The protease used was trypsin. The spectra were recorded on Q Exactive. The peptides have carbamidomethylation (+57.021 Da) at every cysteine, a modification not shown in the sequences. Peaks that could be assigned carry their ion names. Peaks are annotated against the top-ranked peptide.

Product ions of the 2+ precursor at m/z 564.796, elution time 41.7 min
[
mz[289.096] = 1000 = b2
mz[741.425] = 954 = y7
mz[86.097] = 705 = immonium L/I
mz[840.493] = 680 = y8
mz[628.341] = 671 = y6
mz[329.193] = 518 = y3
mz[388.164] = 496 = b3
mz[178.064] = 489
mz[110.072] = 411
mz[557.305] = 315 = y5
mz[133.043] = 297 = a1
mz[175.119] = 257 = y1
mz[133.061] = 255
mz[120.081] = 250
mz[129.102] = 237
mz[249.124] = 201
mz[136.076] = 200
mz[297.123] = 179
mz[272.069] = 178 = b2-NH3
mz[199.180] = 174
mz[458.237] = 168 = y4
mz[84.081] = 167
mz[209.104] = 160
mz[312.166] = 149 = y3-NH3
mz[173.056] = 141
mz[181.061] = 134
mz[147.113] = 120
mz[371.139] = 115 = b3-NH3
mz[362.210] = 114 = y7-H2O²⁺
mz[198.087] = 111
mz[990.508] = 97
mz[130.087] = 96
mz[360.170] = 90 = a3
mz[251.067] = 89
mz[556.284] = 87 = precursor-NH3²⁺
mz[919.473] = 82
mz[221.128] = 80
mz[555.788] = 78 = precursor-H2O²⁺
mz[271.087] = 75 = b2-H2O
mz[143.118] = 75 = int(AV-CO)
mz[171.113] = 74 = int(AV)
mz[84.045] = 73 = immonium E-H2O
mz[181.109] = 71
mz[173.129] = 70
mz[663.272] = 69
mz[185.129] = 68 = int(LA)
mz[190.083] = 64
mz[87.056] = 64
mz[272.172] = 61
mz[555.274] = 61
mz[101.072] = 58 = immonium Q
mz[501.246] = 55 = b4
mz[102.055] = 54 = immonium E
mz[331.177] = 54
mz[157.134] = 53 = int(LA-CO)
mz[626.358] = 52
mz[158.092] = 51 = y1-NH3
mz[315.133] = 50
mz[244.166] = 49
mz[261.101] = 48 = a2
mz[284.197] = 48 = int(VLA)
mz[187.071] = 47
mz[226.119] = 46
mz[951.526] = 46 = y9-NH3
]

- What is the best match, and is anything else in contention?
  CQVLAVEPGR
Probability correct: 0.99

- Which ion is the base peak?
  m/z 289.096 is identified as b2, representing the first 2 residues (CQ), charge 1+.